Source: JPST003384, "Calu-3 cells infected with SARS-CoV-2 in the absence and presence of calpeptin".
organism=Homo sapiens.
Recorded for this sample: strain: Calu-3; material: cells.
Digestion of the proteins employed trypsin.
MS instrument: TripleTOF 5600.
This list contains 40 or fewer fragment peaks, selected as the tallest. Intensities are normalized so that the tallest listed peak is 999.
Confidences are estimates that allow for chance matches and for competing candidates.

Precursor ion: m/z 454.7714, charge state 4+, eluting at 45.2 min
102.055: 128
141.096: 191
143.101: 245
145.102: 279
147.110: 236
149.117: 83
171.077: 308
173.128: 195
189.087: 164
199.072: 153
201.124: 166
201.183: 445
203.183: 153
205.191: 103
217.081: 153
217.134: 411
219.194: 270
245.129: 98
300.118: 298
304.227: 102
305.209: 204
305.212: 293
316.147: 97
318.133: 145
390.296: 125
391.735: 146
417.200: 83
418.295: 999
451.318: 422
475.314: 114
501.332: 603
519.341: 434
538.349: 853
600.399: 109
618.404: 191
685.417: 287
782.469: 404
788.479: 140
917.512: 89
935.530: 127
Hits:
- [iTRAQ8plex]-ITVTSEVPFSK[iTRAQ8plex] (99%)
PTMs: an iTRAQ 8-plex tag on the N-terminus and an iTRAQ 8-plex tag on K11
Elemental formula: C69[13C]14H138N18[15N]2O24
Calculated monoisotopic mass: 1815.0603 Da
Intensity explained: 71%
Cleavages seen: 8 of 10
Source protein: Large ribosomal subunit protein eL22 (RPL22, P35268)
Protein's organism: Homo sapiens
Fragment matches: 418.295 b1+; 538.349 y2+; 501.332 b2-H2O+; 519.341 b2+; 451.318 y1+; 217.134 int PF-CO; 782.469 y4+; 171.077 int TS-H2O; 305.212 cleaved tag; 685.417 y3+; 173.128 int TV-CO; 618.404 b3+; 201.124 int TV; 189.087 int TS; 199.072 int SE-H2O; 217.081 int SE; 391.735 y4++; 788.479 b5-H2O+; 102.055 imm. E; 935.530 b6+; 390.296 a1+; 600.399 b3-H2O+; 245.129 int PF; 316.147 int SEV; 917.512 b6-H2O+